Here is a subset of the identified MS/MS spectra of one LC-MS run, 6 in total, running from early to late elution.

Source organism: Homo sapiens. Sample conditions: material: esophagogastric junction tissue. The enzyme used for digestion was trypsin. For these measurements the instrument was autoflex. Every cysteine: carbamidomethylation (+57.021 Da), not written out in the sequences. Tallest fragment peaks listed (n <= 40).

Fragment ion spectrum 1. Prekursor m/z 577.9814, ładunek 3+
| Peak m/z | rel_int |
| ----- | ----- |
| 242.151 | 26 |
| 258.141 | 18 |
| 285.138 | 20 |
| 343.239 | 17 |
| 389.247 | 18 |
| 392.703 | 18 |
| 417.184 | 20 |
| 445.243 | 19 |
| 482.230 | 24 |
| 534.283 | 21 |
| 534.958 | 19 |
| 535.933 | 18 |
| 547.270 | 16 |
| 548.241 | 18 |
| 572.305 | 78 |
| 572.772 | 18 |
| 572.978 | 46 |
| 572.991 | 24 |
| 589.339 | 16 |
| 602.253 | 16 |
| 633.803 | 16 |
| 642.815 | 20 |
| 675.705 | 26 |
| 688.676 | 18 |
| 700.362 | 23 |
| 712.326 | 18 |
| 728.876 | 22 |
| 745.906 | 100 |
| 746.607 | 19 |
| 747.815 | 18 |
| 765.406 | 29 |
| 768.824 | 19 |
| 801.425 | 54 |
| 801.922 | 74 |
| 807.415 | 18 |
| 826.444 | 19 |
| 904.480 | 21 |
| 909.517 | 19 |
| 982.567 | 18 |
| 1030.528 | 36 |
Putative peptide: LQSFLLQHQTFLEK
Estimated confidence: highly likely
Intensity explained: 43%
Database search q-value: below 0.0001
From protein: Nesprin-1 (SYNE1, Q8NF91)
Residues: 7451-7464
Taxon: Homo sapiens
Neutral mass: 1730.922 Da
Order not fixed by the main ion series: L1-Q2, S3-L5, Q7-H8, Q9-F11, L12-K14
Peak assignments: 242.151 (b(2)) | 258.141 (y(2)-H2O) | 389.247 (y(3)) | 572.305 (y(9)(2+)) | 589.339 (b(5)) | 745.906 (y(12)(2+)) | 765.406 (y(6)) | 801.425 (y(13)-NH3(2+)) | 801.922 (y(13)-NH3(2+)+i) | 1030.528 (y(8))

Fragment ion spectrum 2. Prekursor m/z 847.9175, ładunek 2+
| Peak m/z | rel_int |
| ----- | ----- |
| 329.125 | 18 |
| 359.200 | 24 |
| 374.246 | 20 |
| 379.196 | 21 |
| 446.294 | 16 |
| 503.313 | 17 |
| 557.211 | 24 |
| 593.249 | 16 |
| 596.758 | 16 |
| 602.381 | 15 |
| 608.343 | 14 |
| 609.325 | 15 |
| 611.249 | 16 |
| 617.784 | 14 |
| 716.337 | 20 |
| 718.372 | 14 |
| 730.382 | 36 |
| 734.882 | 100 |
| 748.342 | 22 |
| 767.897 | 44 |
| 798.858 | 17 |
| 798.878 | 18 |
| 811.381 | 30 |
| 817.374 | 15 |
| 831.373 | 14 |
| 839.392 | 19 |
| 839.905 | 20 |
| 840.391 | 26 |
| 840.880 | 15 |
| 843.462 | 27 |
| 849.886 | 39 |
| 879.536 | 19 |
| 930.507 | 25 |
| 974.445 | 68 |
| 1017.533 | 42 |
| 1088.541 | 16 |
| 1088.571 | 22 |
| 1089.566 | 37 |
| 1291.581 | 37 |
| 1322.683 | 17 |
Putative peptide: CPANNMEYLVGVSIK
Estimated confidence: highly likely
Intensity explained: 15%
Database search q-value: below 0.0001
From protein: Intermembrane lipid transfer protein VPS13C (VPS13C, Q709C8)
Residues: 2842-2856
Taxon: Homo sapiens
Neutral mass: 1693.820 Da
Order not fixed by the main ion series: P2-A3, M6-L9, V12-K15
Peak assignments: 329.125 (b(3)) | 446.294 (y(4)) | 503.313 (y(5)) | 557.211 (b(5)) | 602.381 (y(6)) | 767.897 (y(14)(2+)) | 839.392 (prec-NH3(2+))

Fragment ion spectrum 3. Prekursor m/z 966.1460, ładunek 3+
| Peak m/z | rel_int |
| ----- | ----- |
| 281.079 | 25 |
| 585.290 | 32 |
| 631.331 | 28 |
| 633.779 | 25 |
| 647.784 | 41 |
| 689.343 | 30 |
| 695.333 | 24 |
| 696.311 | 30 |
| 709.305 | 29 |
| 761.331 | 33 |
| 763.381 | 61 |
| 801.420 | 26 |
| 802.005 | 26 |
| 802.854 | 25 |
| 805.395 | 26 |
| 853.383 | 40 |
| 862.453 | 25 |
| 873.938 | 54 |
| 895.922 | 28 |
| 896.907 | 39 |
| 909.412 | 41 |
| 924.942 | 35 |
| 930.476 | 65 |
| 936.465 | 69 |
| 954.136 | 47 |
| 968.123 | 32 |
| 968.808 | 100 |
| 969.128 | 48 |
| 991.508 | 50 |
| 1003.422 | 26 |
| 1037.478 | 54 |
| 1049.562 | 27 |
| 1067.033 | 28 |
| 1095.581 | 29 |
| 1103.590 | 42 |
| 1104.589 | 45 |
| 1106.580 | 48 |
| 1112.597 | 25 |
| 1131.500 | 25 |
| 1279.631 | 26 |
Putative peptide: GMQIHIQQIGPGMVQQIQTVCIECK
Estimated confidence: highly likely
Intensity explained: 29%
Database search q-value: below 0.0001
From protein: DnaJ homolog subfamily A member 4 (DNAJA4, Q8WW22)
Residues: 158-182
Taxon: Homo sapiens
Neutral mass: 2895.416 Da
Order not fixed by the main ion series: G1-Q8, P11-Q16, T19-V20, C21-K25
Peak assignments: 695.333 (y(11)-NH3(2+)) | 709.305 (y(5)) | 873.938 (b(16)(2+)) | 895.922 (y(15)(2+)) | 909.412 (y(7)) | 930.476 (b(17)(2+)) | 936.465 (b(8)) | 1037.478 (y(8)) | 1049.562 (b(9)) | 1106.580 (b(10))

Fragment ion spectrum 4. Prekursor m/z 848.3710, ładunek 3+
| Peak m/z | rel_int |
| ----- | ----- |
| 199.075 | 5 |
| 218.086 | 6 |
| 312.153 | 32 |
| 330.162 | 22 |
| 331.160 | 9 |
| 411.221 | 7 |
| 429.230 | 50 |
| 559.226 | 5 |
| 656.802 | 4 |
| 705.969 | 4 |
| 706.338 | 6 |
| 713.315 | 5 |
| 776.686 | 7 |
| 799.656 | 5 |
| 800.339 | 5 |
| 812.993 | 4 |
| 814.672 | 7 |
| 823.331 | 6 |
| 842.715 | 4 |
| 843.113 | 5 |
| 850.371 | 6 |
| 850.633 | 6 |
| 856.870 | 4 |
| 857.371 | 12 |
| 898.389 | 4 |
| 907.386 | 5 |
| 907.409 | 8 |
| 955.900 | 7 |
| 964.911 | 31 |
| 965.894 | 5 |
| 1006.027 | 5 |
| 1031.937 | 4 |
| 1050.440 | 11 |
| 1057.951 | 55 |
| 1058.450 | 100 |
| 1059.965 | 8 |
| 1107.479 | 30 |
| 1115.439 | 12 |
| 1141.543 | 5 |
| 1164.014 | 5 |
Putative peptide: DTLVWDTPYHTVWDCDFSTGK
Estimated confidence: highly likely
Intensity explained: 72%
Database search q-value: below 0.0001
From protein: Acetyl-coenzyme A synthetase 2-like, mitochondrial (ACSS1, Q9NUB1)
Residues: 79-99
Taxon: Homo sapiens
Neutral mass: 2542.091 Da
Order not fixed by the main ion series: D1-T2, P8-V12, W13-K21
Peak assignments: 199.075 (b(2)-H2O) | 312.153 (b(3)-H2O) | 330.162 (b(3)) | 411.221 (b(4)-H2O) | 429.230 (b(4)) | 842.715 (prec-NH3(3+)) | 856.870 (y(14)(2+)) | 898.389 (y(15)-H2O(2+)) | 907.386 (y(15)(2+)) | 955.900 (y(16)-H2O(2+)) | 964.911 (y(16)(2+)) | 1057.951 (y(17)(2+)) | 1058.450 (y(17)(2+)+i) | 1107.479 (y(18)(2+)) | 1115.439 (y(9)) | 1164.014 (y(19)(2+))

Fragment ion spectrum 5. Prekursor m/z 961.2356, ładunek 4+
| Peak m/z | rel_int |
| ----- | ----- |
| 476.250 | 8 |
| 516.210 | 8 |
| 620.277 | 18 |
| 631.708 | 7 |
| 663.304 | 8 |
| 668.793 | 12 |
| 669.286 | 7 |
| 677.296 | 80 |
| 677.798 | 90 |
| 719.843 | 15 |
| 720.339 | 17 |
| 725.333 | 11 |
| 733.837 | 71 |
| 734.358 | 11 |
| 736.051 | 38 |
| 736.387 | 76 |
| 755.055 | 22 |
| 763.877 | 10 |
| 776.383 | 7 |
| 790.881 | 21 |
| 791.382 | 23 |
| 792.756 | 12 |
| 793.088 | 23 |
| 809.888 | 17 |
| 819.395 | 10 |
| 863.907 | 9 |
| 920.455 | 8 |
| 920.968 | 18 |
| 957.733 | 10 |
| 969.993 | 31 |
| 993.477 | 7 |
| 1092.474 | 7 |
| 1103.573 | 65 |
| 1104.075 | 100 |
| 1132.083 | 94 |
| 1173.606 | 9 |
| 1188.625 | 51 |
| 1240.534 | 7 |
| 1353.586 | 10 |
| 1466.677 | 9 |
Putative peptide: DPNPMHIDATFNIIGPGIVLSNPDRPCHQIDLFK
Estimated confidence: highly likely
Intensity explained: 79%
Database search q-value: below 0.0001
From protein: Glycine amidinotransferase, mitochondrial (GATM, P50440)
Residues: 298-331
Taxon: Homo sapiens
Neutral mass: 3840.913 Da
Order not fixed by the main ion series: D1-T10, P16-I18, L20-K34
Peak assignments: 476.250 (internal TFNI) | 620.277 (b(11)(2+)) | 677.296 (b(12)(2+)) | 677.798 (b(12)(2+)+i) | 733.837 (b(13)(2+)) | 736.051 (y(19)(3+)) | 736.387 (y(19)(3+)+i) | 755.055 (y(20)(3+)) | 792.756 (y(21)(3+)) | 793.088 (y(21)(3+)+i) | 809.888 (b(15)-H2O(2+)) | 920.455 (y(15)(2+)) | 969.993 (y(16)(2+)) | 1092.474 (b(10)) | 1103.573 (y(19)(2+)) | 1104.075 (y(19)(2+)+i) | 1132.083 (y(20)(2+)) | 1188.625 (y(21)(2+)) | 1353.586 (b(12)) | 1466.677 (b(13))

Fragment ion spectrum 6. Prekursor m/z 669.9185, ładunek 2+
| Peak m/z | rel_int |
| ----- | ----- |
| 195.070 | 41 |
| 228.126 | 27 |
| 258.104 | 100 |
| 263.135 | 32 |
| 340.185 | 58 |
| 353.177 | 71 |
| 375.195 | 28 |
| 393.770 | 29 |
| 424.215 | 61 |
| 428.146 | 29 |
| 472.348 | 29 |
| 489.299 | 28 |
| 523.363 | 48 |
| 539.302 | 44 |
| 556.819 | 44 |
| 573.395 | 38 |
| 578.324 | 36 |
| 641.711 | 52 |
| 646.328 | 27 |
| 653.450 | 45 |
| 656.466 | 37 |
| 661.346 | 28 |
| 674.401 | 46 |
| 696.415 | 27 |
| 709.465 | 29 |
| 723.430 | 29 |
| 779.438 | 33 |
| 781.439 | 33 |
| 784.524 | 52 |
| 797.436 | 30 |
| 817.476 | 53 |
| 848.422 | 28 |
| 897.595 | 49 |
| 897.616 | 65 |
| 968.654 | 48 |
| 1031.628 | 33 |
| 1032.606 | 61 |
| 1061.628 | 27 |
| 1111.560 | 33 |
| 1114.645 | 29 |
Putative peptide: EQLALQLAVLLK
Estimated confidence: almost certain
Intensity explained: 32%
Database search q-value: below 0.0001
From protein: Optineurin (OPTN, Q96CV9)
Residues: 490-501
Taxon: Homo sapiens
Neutral mass: 1337.822 Da
Order not fixed by the main ion series: E1-Q2, L7-A8, V9-K12
Peak assignments: 258.104 (b(2)) | 353.177 (b(3)-H2O) | 424.215 (b(4)-H2O) | 472.348 (y(4)) | 656.466 (y(6)) | 779.438 (b(7)-NH3) | 784.524 (y(7)) | 897.616 (y(8)) | 968.654 (y(9)) | 1061.628 (b(10)-H2O)